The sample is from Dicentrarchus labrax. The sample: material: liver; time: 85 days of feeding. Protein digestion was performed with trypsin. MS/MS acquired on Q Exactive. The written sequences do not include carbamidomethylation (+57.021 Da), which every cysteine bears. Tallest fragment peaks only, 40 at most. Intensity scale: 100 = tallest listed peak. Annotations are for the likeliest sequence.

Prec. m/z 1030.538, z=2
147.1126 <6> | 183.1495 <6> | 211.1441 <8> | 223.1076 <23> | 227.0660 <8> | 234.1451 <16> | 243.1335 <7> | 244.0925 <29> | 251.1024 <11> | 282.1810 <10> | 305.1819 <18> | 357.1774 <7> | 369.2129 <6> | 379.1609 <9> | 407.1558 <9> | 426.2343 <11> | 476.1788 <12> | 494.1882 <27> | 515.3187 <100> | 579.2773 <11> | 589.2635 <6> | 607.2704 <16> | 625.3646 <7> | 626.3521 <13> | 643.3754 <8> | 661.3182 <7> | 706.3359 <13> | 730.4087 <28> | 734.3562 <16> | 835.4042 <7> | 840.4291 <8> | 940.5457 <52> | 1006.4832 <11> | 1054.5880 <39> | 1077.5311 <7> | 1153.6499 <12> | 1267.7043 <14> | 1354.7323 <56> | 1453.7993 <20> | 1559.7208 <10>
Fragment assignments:
y1: 147.1126
int(PI-CO): 183.1495
int(PI): 211.1441
a2: 223.1076
y2: 234.1451
int(QD): 244.0925
b2: 251.1024
int(PLA): 282.1810
y3: 305.1819
int(QDL): 357.1774
int(PLAS): 369.2129
b3: 379.1609
int(YQD): 407.1558
int(PISQ): 426.2343
b4-H2O: 476.1788
b4: 494.1882
y5: 515.3187
a5: 579.2773
b5-H2O: 589.2635
b5: 607.2704
y6-H2O: 625.3646
y6-NH3: 626.3521
y6: 643.3754
b6: 706.3359
y7: 730.4087
y9: 940.5457
b9: 1006.4832
y10: 1054.5880
y11: 1153.6499
y12: 1267.7043
y13: 1354.7323
y14: 1453.7993
Proposed peptide: SYQDLVSNVNPISQPLASK (0.99)
Modifications: none; Elemental formula: C90H146N24O31; Theoretical neutral mass: 2059.0586 Da; Bonds covered: 15 of 18; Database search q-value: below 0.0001; Order taken from the database: S1-Y2, P11-I12, P15-L16